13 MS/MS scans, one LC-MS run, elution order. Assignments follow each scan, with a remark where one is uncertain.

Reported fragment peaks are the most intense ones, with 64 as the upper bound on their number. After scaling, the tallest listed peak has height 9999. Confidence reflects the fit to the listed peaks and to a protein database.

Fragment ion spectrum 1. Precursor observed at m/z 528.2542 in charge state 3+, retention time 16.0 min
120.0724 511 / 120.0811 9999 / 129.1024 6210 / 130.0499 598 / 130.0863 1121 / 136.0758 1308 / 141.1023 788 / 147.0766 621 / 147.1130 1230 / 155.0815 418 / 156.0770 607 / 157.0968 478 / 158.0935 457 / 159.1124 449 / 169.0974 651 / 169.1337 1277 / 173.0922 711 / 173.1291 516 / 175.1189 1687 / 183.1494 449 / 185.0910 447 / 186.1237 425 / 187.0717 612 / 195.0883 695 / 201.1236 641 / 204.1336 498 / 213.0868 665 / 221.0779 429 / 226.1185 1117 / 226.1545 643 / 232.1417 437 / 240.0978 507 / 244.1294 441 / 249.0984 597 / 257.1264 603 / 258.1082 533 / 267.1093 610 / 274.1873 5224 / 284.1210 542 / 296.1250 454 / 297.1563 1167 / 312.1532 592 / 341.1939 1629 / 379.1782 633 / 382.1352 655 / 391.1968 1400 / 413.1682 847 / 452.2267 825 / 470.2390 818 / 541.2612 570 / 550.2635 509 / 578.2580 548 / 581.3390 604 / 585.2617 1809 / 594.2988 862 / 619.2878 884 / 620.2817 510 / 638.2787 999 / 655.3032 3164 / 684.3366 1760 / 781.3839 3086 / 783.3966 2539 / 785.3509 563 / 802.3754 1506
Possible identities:
  KPGEENFPVDEHGK [0.99]
Cleavages seen: 10 of 13
Fragment assignments: 120.0811 is Imm-F; 129.1024 is y(1)-H2O; 130.0863 is y(1)-NH3; 147.1130 is y(1); 155.0815 is int(PG); 186.1237 is y(2)-H2O; 187.0717 is int(GE); 195.0883 is int(HG); 204.1336 is y(2); 226.1545 is b(2); 249.0984 is int(EH-H2O); 267.1093 is int(EH); 312.1532 is int(PVD); 341.1939 is y(3); 382.1352 is int(DEH); 391.1968 is y(7)++; 413.1682 is int(PGEE); 452.2267 is y(4)-H2O; 470.2390 is y(4); 541.2612 is b(5); 578.2580 is int(PVDEH); 585.2617 is y(5); 638.2787 is b(6)-NH3; 655.3032 is b(6); 684.3366 is y(6); 781.3839 is y(7); 785.3509 is b(7)-NH3; 802.3754 is b(7)

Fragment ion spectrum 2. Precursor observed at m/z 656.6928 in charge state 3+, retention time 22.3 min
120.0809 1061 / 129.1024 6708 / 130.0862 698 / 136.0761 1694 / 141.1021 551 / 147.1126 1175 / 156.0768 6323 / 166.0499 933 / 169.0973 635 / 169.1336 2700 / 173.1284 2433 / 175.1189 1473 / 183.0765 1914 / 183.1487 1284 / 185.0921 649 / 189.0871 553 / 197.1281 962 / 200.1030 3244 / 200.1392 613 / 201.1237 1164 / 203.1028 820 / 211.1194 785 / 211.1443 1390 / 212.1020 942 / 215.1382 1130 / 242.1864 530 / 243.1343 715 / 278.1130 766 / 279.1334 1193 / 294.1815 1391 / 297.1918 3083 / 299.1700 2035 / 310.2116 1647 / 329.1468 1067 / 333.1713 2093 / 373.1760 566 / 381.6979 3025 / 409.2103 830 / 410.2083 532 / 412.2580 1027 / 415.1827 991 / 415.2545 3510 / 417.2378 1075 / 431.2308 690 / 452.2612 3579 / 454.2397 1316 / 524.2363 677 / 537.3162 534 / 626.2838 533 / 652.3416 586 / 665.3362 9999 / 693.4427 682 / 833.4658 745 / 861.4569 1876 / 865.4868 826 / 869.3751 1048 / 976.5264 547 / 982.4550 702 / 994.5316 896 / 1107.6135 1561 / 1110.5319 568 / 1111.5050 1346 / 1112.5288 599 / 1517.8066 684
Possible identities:
  ARPEPNPVIEGDLKPAKH [0.99]
Cleavages seen: 9 of 17
Fragment assignments: 156.0768 is y(1); 211.1194 is b(2)-NH3; 297.1918 is int(KPA); 310.2116 is int(PVI); 333.1713 is b(6)++; 381.6979 is b(7)++; 415.1827 is int(IEGD); 431.2308 is b(8)++; 452.2612 is y(4); 454.2397 is b(4); 665.3362 is b(6); 693.4427 is y(6); 833.4658 is a(8); 861.4569 is b(8); 865.4868 is y(8); 976.5264 is y(9)-H2O; 994.5316 is y(9); 1107.6135 is y(10)

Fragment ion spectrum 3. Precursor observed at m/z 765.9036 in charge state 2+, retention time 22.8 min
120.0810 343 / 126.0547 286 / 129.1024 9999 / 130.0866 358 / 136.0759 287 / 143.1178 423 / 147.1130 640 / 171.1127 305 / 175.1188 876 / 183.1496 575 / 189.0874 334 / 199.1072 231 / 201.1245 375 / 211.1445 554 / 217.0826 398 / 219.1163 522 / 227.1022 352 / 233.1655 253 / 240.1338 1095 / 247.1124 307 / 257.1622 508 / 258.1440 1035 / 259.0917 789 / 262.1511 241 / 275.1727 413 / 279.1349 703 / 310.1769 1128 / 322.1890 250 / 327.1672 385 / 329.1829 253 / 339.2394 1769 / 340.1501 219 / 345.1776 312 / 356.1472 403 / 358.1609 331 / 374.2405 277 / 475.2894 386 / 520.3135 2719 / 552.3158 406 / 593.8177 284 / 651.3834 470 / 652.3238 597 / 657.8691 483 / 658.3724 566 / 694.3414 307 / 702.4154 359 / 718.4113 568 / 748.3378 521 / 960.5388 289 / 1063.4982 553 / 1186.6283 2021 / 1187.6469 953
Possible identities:
  SEKPEELGSVTVQK [0.99]
Cleavages seen: 8 of 13
Fragment assignments: 129.1024 is y(1)-H2O; 130.0866 is y(1)-NH3; 147.1130 is y(1); 189.0874 is a(2); 217.0826 is b(2); 257.1622 is y(2)-H2O; 258.1440 is y(2)-NH3; 275.1727 is y(2); 327.1672 is b(3)-H2O; 329.1829 is int(TVQ); 345.1776 is b(3); 356.1472 is int(PEE); 374.2405 is y(3); 475.2894 is y(4); 593.8177 is y(11)++; 657.8691 is y(12)++; 658.3724 is y(12)++ iso1; 718.4113 is y(7); 960.5388 is y(9); 1186.6283 is y(11)

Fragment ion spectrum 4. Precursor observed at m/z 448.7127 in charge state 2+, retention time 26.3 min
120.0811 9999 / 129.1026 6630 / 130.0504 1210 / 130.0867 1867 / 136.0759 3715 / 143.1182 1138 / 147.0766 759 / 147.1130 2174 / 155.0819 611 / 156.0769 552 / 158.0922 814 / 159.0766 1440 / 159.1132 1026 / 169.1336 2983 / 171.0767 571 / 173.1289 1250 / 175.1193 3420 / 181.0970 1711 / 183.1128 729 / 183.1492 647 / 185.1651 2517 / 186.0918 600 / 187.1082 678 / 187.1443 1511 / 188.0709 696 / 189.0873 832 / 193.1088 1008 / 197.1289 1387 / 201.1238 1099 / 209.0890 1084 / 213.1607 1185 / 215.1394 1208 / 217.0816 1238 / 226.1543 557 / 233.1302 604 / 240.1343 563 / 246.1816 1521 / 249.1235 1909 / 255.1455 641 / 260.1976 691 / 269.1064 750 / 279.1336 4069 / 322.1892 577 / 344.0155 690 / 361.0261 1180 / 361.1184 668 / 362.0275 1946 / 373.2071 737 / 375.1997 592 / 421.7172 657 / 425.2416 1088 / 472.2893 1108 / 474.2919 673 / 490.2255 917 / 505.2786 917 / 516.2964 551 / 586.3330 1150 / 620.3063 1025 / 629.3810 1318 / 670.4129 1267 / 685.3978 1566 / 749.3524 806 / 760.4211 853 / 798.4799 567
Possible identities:
  FEDMNLK [0.85]
Cleavages seen: 5 of 6
Fragment assignments: 120.0811 is Imm-F; 129.1026 is y(1)-H2O; 130.0867 is y(1)-NH3; 147.1130 is y(1); 249.1235 is a(2); 260.1976 is y(2); 361.1184 is int(DMN); 505.2786 is y(4); 620.3063 is y(5); 749.3524 is y(6)

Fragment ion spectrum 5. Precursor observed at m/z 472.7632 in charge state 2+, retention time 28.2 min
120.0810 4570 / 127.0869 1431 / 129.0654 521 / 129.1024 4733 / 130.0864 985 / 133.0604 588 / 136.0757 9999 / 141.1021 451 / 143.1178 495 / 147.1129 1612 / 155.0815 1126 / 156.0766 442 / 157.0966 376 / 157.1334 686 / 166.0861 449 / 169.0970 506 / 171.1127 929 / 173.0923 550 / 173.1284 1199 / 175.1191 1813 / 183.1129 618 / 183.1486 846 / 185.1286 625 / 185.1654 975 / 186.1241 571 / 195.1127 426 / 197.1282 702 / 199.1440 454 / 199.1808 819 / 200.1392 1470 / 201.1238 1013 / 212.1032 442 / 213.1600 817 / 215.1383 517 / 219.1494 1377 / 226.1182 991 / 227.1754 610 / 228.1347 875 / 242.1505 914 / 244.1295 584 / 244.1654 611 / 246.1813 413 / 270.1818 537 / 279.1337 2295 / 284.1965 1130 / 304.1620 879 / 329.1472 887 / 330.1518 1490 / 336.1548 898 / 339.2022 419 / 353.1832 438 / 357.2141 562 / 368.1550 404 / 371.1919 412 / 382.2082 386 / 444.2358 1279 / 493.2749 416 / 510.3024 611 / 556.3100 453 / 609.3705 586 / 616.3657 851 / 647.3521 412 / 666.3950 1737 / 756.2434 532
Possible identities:
  KGPNIVGPY [0.55]
Fragment assignments: 136.0757 is Imm-Y; 169.0970 is b(2)-NH3; 186.1241 is b(2); 270.1818 is int(IVG); 279.1337 is y(2); 336.1548 is y(3); 382.2082 is int(GPNI); 493.2749 is b(5)-NH3; 510.3024 is b(5); 609.3705 is b(6); 666.3950 is b(7)

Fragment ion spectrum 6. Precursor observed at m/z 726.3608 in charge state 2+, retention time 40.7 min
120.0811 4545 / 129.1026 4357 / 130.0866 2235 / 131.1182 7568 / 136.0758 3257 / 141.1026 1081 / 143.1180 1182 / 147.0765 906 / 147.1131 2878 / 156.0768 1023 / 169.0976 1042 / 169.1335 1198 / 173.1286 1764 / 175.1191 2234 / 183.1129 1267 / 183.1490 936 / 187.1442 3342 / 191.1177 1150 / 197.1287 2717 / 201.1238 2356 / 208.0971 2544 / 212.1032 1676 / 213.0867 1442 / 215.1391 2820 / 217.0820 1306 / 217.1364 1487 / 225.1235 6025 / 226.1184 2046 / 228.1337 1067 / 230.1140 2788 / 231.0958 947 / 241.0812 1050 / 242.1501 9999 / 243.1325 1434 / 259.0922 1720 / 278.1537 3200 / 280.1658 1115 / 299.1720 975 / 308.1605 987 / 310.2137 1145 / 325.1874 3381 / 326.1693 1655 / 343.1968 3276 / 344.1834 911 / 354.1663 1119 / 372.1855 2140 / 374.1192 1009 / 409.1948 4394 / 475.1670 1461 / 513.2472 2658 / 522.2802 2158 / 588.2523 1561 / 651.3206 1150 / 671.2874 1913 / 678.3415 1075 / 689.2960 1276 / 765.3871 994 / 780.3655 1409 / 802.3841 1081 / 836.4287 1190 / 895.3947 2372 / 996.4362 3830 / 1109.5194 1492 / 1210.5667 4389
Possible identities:
  LQTLTDEEIMMK [0.99]
Cleavages seen: 10 of 11
Fragment assignments: 129.1026 is y(1)-H2O; 130.0866 is y(1)-NH3; 147.1131 is y(1); 225.1235 is b(2)-NH3; 242.1501 is b(2); 278.1537 is y(2); 325.1874 is b(3)-H2O; 326.1693 is b(3)-NH3; 343.1968 is b(3); 374.1192 is int(DEE); 409.1948 is y(3); 475.1670 is int(TDEE); 522.2802 is y(4); 651.3206 is y(5); 780.3655 is y(6); 895.3947 is y(7); 996.4362 is y(8); 1109.5194 is y(9); 1210.5667 is y(10)

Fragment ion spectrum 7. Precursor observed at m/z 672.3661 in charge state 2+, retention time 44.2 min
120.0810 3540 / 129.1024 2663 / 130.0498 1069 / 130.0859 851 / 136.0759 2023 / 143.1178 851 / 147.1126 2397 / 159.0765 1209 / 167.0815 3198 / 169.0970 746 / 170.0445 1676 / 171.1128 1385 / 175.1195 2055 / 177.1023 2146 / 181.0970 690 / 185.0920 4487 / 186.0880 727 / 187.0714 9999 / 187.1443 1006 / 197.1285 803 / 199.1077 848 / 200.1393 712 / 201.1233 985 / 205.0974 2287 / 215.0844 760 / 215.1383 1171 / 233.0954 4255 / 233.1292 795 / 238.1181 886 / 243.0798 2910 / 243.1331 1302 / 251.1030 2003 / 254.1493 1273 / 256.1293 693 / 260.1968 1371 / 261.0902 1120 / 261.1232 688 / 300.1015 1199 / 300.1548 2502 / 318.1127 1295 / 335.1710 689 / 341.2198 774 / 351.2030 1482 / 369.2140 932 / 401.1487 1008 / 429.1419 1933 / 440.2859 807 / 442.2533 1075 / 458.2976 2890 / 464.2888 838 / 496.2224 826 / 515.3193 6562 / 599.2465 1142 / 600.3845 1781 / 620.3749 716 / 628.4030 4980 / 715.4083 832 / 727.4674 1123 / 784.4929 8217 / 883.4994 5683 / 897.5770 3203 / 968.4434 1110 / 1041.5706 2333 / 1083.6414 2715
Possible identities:
  EMGELGVLGPTIK [0.99]
Cleavages seen: 10 of 12
Fragment assignments: 129.1024 is y(1)-H2O; 130.0859 is y(1)-NH3; 147.1126 is y(1); 233.0954 is a(2); 238.1181 is int(GPT-H2O); 243.0798 is b(2)-H2O; 256.1293 is int(GPT); 260.1968 is y(2); 261.0902 is b(2); 300.1015 is b(3)-H2O; 300.1548 is int(GEL); 318.1127 is b(3); 369.2140 is int(LGPT); 429.1419 is b(4)-H2O; 440.2859 is y(4)-H2O; 458.2976 is y(4); 515.3193 is y(5); 599.2465 is b(6)-H2O; 628.4030 is y(6); 727.4674 is y(7); 784.4929 is y(8); 897.5770 is y(9); 1083.6414 is y(11)

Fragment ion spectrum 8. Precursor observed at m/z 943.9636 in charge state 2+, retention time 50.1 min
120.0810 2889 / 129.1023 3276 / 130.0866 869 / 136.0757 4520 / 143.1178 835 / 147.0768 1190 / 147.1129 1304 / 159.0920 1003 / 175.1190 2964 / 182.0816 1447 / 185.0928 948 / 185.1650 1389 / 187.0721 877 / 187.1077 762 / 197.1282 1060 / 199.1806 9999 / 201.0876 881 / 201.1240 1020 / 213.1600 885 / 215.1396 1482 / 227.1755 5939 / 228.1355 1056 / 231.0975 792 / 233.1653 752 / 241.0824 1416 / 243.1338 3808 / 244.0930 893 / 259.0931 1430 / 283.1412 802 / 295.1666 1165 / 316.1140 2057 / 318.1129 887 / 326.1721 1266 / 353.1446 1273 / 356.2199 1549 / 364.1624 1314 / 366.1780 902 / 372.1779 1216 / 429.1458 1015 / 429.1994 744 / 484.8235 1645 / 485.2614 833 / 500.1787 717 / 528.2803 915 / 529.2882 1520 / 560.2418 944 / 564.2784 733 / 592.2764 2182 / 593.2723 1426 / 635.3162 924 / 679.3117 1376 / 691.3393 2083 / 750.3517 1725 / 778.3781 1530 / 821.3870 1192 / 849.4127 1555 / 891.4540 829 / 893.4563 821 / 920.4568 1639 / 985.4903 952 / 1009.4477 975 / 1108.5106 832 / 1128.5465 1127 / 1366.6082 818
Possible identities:
  ILEEGMAASPEHIDVIY [0.75]
Fragment assignments: 136.0757 is Imm-Y; 182.0816 is y(1); 199.1806 is a(2); 227.1755 is b(2); 295.1666 is y(2); 316.1140 is int(EEG); 318.1129 is int(EGM); 356.2199 is b(3); 364.1624 is int(PEH); 366.1780 is int(HID); 372.1779 is int(LEE); 429.1994 is int(LEEG); 485.2614 is b(4); 592.2764 is int(PEHID); 691.3393 is int(PEHIDV); 985.4903 is y(8)

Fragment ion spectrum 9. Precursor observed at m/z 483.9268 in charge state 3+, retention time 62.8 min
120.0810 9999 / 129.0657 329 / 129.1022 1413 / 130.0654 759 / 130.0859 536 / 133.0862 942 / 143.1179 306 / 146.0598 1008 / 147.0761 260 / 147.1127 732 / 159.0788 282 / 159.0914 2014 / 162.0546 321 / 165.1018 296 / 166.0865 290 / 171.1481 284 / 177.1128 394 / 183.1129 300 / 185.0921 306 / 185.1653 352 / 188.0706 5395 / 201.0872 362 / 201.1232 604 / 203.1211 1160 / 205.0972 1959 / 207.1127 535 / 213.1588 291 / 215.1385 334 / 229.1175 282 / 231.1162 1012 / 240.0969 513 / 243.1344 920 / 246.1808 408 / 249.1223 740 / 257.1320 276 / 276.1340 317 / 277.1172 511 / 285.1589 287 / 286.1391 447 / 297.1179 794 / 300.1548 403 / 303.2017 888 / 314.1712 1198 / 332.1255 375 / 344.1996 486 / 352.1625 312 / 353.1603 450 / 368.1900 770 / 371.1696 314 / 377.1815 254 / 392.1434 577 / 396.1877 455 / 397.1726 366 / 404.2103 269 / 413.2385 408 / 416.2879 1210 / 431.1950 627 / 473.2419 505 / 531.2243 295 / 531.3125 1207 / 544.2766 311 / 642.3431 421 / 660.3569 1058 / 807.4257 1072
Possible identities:
  MVIEAVFEDLGVK [0.99]
Cleavages seen: 11 of 12
Fragment assignments: 120.0810 is Imm-F; 129.1022 is y(1)-H2O; 130.0859 is y(1)-NH3; 147.1127 is y(1); 185.1653 is int(VI-CO); 201.0872 is int(EA); 201.1232 is int(DL-CO); 203.1211 is a(2); 213.1588 is int(VI); 215.1385 is int(IE-CO); 229.1175 is int(DL); 231.1162 is b(2); 243.1344 is int(IE); 246.1808 is y(2); 249.1223 is int(FE-CO); 277.1172 is int(FE); 286.1391 is int(DLG); 300.1548 is int(EAV); 303.2017 is y(3); 314.1712 is int(IEA); 344.1996 is b(3); 392.1434 is int(FED); 404.2103 is y(7)++; 413.2385 is int(VIEA); 416.2879 is y(4); 473.2419 is b(4); 531.3125 is y(5); 544.2766 is b(5); 642.3431 is y(6)-H2O; 660.3569 is y(6); 807.4257 is y(7)

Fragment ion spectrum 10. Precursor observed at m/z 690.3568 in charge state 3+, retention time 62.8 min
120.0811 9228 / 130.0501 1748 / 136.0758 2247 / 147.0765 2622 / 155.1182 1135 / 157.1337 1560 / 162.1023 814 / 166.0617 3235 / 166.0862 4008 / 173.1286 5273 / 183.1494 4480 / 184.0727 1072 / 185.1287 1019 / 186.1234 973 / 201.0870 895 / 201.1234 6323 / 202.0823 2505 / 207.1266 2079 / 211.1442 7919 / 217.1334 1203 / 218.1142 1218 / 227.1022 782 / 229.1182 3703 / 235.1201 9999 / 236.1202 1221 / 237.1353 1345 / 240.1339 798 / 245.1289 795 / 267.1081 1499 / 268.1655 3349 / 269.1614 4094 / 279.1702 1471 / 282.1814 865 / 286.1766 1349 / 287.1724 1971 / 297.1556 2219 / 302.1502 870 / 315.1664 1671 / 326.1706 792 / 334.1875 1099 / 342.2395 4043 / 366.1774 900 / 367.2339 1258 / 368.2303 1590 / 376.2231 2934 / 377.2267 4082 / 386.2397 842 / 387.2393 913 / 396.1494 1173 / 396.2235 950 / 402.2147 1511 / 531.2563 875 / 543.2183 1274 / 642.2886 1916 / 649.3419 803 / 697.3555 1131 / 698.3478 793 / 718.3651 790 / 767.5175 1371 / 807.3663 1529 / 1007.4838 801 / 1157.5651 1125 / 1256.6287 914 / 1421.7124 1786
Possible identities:
  GGSLVPHPFGISLFEEHVF [0.90]
Cleavages seen: 8 of 18
Fragment assignments: 120.0811 is Imm-F; 166.0862 is y(1); 184.0727 is b(3)-H2O; 202.0823 is b(3); 287.1724 is a(4); 297.1556 is b(4)-H2O; 302.1502 is int(PFG); 315.1664 is b(4); 334.1875 is int(VPH); 366.1774 is int(EHV); 396.1494 is int(EEH); 396.2235 is b(5)-H2O; 402.2147 is y(3); 531.2563 is y(4); 543.2183 is int(FEEH); 642.2886 is y(5)-H2O; 649.3419 is int(PHPFGI); 807.3663 is y(6); 1007.4838 is y(8); 1421.7124 is y(12)

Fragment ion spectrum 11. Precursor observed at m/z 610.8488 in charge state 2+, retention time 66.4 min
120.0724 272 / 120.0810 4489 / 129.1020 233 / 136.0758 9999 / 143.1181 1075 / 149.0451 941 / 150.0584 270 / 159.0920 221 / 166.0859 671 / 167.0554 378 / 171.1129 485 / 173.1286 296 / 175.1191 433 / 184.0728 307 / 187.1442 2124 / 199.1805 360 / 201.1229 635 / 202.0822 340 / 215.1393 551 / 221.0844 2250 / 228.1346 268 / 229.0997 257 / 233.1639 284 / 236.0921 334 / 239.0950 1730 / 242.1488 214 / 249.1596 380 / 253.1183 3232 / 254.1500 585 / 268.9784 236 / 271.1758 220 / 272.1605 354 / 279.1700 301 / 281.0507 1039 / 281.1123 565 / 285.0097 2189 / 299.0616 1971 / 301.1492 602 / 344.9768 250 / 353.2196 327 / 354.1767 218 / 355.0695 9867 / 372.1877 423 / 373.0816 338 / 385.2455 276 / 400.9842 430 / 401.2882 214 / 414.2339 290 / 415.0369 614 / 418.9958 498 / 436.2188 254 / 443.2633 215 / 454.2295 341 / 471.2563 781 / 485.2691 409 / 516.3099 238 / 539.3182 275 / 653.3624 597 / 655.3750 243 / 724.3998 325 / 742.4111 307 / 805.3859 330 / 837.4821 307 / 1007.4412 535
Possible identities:
  AVSNVIASLIYA [0.90]
Cleavages seen: 6 of 11
Fragment assignments: 136.0758 is Imm-Y; 143.1181 is a(2); 171.1129 is b(2); 253.1183 is y(2); 254.1500 is int(IAS-H2O); 272.1605 is int(IAS); 301.1492 is int(VSN); 354.1767 is b(4)-H2O; 372.1877 is b(4); 385.2455 is int(IASL); 414.2339 is int(SNVI); 443.2633 is a(5); 454.2295 is b(5)-NH3; 471.2563 is b(5); 655.3750 is b(7); 724.3998 is b(8)-H2O; 742.4111 is b(8); 837.4821 is b(9)-H2O

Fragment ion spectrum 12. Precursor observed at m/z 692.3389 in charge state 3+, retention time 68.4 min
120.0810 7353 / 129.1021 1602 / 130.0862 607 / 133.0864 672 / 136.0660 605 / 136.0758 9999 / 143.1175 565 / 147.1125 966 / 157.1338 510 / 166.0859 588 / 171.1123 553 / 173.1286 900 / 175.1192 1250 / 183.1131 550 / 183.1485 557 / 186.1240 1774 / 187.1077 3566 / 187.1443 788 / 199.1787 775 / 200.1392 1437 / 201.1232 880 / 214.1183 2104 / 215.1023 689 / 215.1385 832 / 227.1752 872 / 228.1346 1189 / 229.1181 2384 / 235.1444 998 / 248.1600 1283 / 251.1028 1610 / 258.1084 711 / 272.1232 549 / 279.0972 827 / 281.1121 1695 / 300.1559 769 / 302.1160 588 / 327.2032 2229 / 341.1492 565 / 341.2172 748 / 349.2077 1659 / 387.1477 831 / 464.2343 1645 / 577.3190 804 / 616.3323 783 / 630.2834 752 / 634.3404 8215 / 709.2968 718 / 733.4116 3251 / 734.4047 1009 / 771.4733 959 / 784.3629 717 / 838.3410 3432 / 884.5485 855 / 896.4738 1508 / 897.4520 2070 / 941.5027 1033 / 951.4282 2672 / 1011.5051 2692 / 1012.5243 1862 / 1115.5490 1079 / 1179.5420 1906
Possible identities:
  YPM(ox)GPFELLDYVGLDTTK [0.98]
Cleavages seen: 12 of 17
Fragment assignments: 120.0810 is Imm-F; 129.1021 is y(1)-H2O; 130.0862 is y(1)-NH3; 136.0758 is Imm-Y; 143.1175 is int(GL-CO); 147.1125 is y(1); 171.1123 is int(GL); 199.1787 is int(LL-CO); 201.1232 is int(LD-CO); 227.1752 is int(LL); 229.1181 is int(LD); 248.1600 is y(2); 251.1028 is int(DY-CO); 279.0972 is int(DY); 302.1160 is int(PM(ox)G); 349.2077 is y(3); 464.2343 is y(4); 577.3190 is y(5); 616.3323 is y(6)-H2O; 634.3404 is y(6); 709.2968 is b(6); 733.4116 is y(7); 838.3410 is b(7); 896.4738 is y(8); 951.4282 is b(8); 1011.5051 is y(9); 1179.5420 is b(10)

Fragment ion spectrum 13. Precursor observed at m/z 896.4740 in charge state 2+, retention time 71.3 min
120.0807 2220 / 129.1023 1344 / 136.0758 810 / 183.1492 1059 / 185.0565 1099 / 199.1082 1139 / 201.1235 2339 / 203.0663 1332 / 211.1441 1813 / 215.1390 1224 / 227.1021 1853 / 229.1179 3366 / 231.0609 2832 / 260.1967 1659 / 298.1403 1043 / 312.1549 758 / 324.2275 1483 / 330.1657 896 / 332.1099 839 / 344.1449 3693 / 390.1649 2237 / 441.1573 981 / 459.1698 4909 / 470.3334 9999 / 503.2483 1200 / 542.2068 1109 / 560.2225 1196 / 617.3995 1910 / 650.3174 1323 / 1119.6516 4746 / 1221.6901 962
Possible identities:
  DDLDLTPEYLFPLLK [0.99]
Cleavages seen: 7 of 14
Fragment assignments: 120.0807 is Imm-F; 129.1023 is y(1)-H2O; 136.0758 is Imm-Y; 183.1492 is int(PL-CO); 199.1082 is int(TP); 201.1235 is int(DL-CO); 203.0663 is a(2); 211.1441 is int(PL); 215.1390 is int(LT); 227.1021 is int(PE); 229.1179 is int(DL); 231.0609 is b(2); 260.1967 is y(2); 312.1549 is int(DLT-H2O); 324.2275 is int(PLL); 330.1657 is int(DLT); 344.1449 is b(3); 390.1649 is int(PEY); 441.1573 is b(4)-H2O; 459.1698 is b(4); 470.3334 is y(4); 503.2483 is int(PEYL); 617.3995 is y(5); 650.3174 is int(PEYLF); 1119.6516 is y(9)

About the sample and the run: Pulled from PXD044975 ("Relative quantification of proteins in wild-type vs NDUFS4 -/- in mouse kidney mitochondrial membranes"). The sample was obtained from Mus musculus. Recorded for this sample: material: kidney mitochondrial membranes; genotype: Ndufs4 knockout (-/-); health: Leigh syndrome model; time: age 4-5 weeks. enzyme=trypsin. Fragmentation was carried out by HCD, with Q Exactive HF as the instrument.